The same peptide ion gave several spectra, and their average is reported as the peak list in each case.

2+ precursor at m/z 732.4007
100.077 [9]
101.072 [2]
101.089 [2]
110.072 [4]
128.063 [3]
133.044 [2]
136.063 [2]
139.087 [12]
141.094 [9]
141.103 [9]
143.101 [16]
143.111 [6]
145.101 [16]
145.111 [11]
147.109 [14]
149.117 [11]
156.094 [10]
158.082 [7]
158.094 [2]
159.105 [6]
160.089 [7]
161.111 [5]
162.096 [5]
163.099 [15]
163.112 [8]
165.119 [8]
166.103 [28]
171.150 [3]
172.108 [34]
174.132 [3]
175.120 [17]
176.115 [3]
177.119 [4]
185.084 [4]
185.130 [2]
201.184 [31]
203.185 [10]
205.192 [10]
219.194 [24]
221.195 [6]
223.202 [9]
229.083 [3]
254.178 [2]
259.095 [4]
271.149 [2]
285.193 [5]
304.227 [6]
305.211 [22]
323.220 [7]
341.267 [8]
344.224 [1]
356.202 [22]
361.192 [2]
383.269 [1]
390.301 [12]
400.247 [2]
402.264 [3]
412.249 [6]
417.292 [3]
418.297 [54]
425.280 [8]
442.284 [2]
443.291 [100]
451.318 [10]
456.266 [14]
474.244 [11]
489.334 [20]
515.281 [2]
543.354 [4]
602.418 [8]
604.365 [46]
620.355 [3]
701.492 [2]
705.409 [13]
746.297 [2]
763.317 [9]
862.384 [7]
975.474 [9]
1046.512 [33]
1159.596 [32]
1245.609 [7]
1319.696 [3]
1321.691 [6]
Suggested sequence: [iTRAQ8plex]-IALVC[Carbamidomethyl]EGGGQR
Confidence in the match: 99%
Modified residues: an iTRAQ 8-plex tag on the N-terminus and carbamidomethylation on C5
Elemental formula: C54[13C]7H106N19[15N]O19S
Monoisotopic mass: 1462.7869 Da
Backbone bonds with an ion: 6 of 10
Order taken from the database: C5-E6, G7-Q10
Fragment assignments: 175.12 (y1), 474.24 (y5), 763.32 (y7), 862.38 (y8), 975.47 (y9), 1046.51 (y10), 418.30 (b1), 489.33 (b2), 602.42 (b3), 701.49 (b4), 158.09 (y1-NH3), 746.30 (y7-NH3), 390.30 (a1), 101.07 (immonium Q), 133.04 (immonium C(cam)), 305.21 (tag ion)

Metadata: Species: Escherichia coli. Spectra were acquired by HCD fragmentation.